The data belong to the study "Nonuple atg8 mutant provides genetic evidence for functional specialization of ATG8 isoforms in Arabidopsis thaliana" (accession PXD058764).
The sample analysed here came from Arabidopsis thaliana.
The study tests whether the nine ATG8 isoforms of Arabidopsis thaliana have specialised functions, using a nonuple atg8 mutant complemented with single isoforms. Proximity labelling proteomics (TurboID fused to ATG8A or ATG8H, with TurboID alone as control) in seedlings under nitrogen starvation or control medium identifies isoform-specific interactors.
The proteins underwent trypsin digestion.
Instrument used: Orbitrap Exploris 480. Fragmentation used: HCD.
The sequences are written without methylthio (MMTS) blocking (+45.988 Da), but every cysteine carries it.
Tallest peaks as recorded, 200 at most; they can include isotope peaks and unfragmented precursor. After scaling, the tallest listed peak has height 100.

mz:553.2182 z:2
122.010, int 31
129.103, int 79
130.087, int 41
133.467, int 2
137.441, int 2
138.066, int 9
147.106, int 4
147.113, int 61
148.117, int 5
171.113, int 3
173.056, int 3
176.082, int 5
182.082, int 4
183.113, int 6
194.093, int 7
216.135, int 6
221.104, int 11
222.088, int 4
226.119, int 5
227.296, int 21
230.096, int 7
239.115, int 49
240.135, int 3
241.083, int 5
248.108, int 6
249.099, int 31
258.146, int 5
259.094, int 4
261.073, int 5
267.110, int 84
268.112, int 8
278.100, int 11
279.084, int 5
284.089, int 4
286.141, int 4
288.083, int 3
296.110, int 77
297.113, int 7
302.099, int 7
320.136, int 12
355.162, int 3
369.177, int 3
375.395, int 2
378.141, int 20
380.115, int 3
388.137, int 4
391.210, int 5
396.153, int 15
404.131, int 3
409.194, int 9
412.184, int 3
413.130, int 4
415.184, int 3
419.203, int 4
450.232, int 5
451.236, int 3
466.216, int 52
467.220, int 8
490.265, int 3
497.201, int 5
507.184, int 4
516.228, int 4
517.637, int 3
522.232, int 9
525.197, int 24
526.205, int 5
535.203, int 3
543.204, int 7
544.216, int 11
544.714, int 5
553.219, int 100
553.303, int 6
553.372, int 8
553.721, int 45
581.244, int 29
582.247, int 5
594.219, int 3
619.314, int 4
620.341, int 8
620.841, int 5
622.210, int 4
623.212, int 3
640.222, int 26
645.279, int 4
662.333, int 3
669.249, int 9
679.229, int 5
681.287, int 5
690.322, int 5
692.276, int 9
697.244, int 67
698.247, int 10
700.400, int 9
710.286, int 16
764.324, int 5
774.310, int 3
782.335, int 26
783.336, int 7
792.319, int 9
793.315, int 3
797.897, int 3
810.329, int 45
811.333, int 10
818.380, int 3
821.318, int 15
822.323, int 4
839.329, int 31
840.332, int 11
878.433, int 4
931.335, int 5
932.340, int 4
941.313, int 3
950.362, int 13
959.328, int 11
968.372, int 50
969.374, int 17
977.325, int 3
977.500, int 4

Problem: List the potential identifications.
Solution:
* HEEEN[Deamidated]GLCK (confidence 0.99)

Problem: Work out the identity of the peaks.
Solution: 147.113 -> y(1) | 296.110 -> y(2) | 409.194 -> y(3) | 466.216 -> y(4) | 581.244 -> y(5) | 710.286 -> y(6) | 839.329 -> y(7) | 968.372 -> y(8) | 267.110 -> b(2) | 396.153 -> b(3) | 525.197 -> b(4) | 640.222 -> b(5) | 697.244 -> b(6) | 810.329 -> b(7) | 959.328 -> b(8) | 129.103 -> y(1)-H2O | 130.087 -> y(1)-NH3 | 278.100 -> y(2)-H2O | 279.084 -> y(2)-NH3 | 692.276 -> y(6)-H2O | 821.318 -> y(7)-H2O | 950.362 -> y(8)-H2O | 249.099 -> b(2)-H2O | 378.141 -> b(3)-H2O | 507.184 -> b(4)-H2O | 622.210 -> b(5)-H2O | 679.229 -> b(6)-H2O | 792.319 -> b(7)-H2O | 941.313 -> b(8)-H2O | 239.115 -> a(2) | 497.201 -> a(4) | 669.249 -> a(6) | 782.335 -> a(7) | 931.335 -> a(8) | 544.216 -> precursor-H2O^2 | 553.219 -> precursor^2 | 171.113 -> internal GL | 173.056 -> internal N[Deamidated]G | 241.083 -> internal EE-H2O | 259.094 -> internal EE | 284.089 -> internal EN[Deamidated]G-H2O | 286.141 -> internal N[Deamidated]GL | 302.099 -> internal EN[Deamidated]G | 388.137 -> internal EEE | 415.184 -> internal EN[Deamidated]GL | 148.117 -> y(1) isotope | 268.112 -> b(2) isotope | 297.113 -> y(2) isotope | 467.220 -> y(4) isotope | 526.205 -> b(4) isotope | 544.714 -> precursor-H2O^2 isotope | 553.721 -> precursor^2 isotope | 582.247 -> y(5) isotope | 623.212 -> b(5)-H2O isotope | 698.247 -> b(6) isotope | 783.336 -> a(7) isotope | 811.333 -> b(7) isotope | 822.323 -> y(7)-H2O isotope | 840.332 -> y(7) isotope | 932.340 -> a(8) isotope | 969.374 -> y(8) isotope